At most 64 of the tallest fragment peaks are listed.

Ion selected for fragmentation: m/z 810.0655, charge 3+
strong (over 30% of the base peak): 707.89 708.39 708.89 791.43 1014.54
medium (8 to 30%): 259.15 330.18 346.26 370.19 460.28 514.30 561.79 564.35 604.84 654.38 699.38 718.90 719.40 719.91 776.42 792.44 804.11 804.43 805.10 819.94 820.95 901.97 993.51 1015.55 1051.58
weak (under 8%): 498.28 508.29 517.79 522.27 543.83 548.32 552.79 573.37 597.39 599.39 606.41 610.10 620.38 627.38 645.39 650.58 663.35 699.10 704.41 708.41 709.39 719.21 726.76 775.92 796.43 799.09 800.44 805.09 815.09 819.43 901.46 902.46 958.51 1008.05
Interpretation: GSNAAIIHYSPPVENSSMIDPTK (almost certain)
Molecular formula: C105H166N28O36S
Calculated monoisotopic mass: 2427.1740 Da
Error: +0.3 ppm
Bonds covered: 13 of 22
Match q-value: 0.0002
Protein match: Putative Xaa-Pro aminopeptidase FRA1 (FRA1, Q07825)
Measured neutral mass: 2427.175 Da
Peptide ends: one end was not made by the enzyme
Peak assignments: 460.28 y4, 573.37 y5, 704.41 y6, 791.43 y7, 707.89 y13^2, 901.46 y16^2, 259.15 b3, 330.18 b4, 514.30 b6, 627.38 b7, 604.84 b12^2, 654.38 b13^2, 718.90 b14^2, 775.92 b15^2, 819.43 b16^2, 645.39 b13-H2O^2, 599.39 a7, 1014.54 b10 or y18^2, 804.43 p-H2O^3, 792.44 y7 isotope

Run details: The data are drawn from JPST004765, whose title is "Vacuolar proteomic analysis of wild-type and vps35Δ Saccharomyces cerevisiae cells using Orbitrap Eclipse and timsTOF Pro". The sample derives from Saccharomyces cerevisiae. The sample: strain: BY4741; material: isolated vacuoles; genotype: wild type; time: stationary phase. Digestion enzyme: trypsin. The fragment scans are low resolution (about ±0.5 m/z).